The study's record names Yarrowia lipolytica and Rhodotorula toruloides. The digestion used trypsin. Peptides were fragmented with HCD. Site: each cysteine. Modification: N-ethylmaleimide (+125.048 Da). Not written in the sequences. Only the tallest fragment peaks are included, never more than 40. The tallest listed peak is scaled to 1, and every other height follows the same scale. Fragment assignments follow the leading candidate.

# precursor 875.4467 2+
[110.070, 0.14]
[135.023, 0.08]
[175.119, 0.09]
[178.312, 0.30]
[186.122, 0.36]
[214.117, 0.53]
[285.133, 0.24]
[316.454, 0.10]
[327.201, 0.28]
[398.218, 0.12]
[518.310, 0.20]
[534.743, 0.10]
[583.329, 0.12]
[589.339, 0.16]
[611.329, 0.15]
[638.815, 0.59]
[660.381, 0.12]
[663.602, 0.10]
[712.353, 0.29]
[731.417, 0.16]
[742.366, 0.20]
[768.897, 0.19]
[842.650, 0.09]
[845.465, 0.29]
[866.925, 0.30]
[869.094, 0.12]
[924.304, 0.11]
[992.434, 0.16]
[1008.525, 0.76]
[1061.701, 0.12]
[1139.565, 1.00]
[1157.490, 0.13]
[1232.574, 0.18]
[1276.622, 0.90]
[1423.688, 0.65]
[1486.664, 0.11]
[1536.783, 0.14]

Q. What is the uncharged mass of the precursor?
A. M = (m/z − 1.00728) × 2 = 1748.879 Da.

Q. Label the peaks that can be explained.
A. 175.119 -> y1 +R, 518.310 -> y4 +PVF, 589.339 -> y5 +A, 660.381 -> y6 +A, 731.417 -> y7 +A, 845.465 -> y8 +N, 1008.525 -> y9 +Y, 1139.565 -> y10 +M, 1276.622 -> y11 +H, 638.815 -> y11++, 1423.688 -> y12 +F, 712.353 -> y12++, 1536.783 -> y13 +I, 768.897 -> y13++, 214.117 -> b2 +NV, 327.201 -> b3 +I, 611.329 -> b5 +FH, 742.366 -> b6 +M, 1232.574 -> b11, 186.122 -> a2, 866.925 -> parent-NH3++, 285.133 -> int(FH), 398.218 -> int(IFH), 110.070 -> imm(H)

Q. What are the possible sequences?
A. {"NVIFHMYNAAAPVFR": 0.99}

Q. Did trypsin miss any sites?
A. None present.

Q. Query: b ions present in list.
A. b2, b3, b5, b6 and b11.

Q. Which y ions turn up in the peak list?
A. y1, y4, y5, y6, y7, y8, y9, y10, y11, y12 and y13.

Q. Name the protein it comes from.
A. 2-isopropylmalate synthase (RHTO0S_15e04434g, A0A061BF06, Rhodotorula toruloides), residues 149 to 163 (shared; other genes: 2).